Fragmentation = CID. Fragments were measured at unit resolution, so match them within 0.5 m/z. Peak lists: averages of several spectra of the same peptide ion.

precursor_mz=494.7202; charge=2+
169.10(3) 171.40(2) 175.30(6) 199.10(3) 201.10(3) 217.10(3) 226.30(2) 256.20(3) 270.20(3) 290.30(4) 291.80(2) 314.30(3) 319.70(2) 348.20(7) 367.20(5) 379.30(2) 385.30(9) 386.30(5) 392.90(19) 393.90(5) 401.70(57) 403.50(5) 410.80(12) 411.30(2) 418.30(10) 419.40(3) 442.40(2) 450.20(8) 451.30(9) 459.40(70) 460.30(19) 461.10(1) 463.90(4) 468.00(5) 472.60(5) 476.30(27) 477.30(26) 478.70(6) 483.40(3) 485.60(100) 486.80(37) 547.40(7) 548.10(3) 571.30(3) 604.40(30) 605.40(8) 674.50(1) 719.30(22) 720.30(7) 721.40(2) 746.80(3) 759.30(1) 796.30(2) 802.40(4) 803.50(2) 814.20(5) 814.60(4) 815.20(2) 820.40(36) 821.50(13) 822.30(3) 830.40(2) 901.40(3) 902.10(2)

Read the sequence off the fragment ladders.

With m/z 494.7202 and charge 2+, the precursor has a neutral mass of 987.426 Da.

With water plus a proton (19.018) as the starting point, the y ladder from the C-terminus reads:
y1 175.30: +156.28 = R
y2 290.30: +115.00 = D
y3 418.30: +128.00 = K/Q
y4 547.40: +129.10 = E
y5 604.40: +57.00 = G
y6 719.30: +114.90 = D
y7 820.40: +101.10 = T
Interval from the last y ion to the full peptide (MH+): 168.03 = a gap that fits A + P (order open)

With a proton (1.007) as the starting point, the b ladder from the N-terminus reads:
b ion 270.20: +269.19 = a gap that fits L/I + R (order open)
b ion 385.30: +115.10 = D
b ion 442.40: +57.10 = G
b ion 571.30: +128.90 = E
Last b ion to whole peptide (MH+, less water): 399.12 = unidentified residues

That gives {168.03}TDGE(K/Q)DR; these steps do not settle the rest.

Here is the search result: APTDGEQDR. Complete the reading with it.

Gap 168.03 -> AP (168.090)
Whole peptide: calculated 987.426 Da, measured 987.426.

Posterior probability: 99%
Matched peaks: 175.30 y1, 270.20 b3, 290.30 y2, 367.20 b4-H2O, 385.30 b4, 410.80 y7++, 418.30 y3, 419.40 y3 M+1, 442.40 b5, 459.40 y8++, 485.60 precursor-H2O++, 547.40 y4, 571.30 b6, 604.40 y5, 605.40 y5 M+1, 719.30 y6, 720.30 y6 M+1, 802.40 y7-H2O, 820.40 y7, 821.50 y7 M+1